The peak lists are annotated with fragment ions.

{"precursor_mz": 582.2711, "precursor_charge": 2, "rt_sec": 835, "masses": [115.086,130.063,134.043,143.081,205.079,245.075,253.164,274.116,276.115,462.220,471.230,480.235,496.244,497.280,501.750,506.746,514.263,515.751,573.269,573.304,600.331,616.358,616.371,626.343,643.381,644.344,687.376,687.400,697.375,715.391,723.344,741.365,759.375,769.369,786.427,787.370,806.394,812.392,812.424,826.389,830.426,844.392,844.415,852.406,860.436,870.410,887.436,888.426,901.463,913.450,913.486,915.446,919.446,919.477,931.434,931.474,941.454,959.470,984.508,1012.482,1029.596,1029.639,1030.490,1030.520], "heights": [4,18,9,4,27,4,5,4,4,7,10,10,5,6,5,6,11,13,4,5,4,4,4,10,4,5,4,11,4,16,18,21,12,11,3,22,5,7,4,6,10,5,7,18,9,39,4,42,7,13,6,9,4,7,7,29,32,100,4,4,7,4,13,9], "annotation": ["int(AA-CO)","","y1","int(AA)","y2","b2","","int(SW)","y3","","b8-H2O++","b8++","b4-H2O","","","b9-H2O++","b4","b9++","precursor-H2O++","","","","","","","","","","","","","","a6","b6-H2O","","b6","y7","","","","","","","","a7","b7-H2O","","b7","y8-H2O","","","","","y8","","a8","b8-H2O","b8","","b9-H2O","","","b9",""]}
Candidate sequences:
* EDLRSWTAAD (confident)
Modifications: none; Formula: C49H74N14O19; Matched intensity: 62%; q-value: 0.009; Residues whose order the peaks leave open: E1-D2, S5-W6

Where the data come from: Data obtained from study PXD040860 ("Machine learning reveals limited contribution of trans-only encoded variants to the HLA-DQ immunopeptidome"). Species: Homo sapiens. Sample conditions: run type: fraction series; strain: IHW09060; material: HLA-homozygous B lymphoblastoid cells; medium: RPMI with 15% fetal bovine serum and sodium pyruvate; extract: HLA-DQ-bound peptides (SPVL3 antibody affinity eluate); fraction: RP-HPLC fraction 19. The analysis was done without digesting the sample with a protease. The instrument was TripleTOF 5600.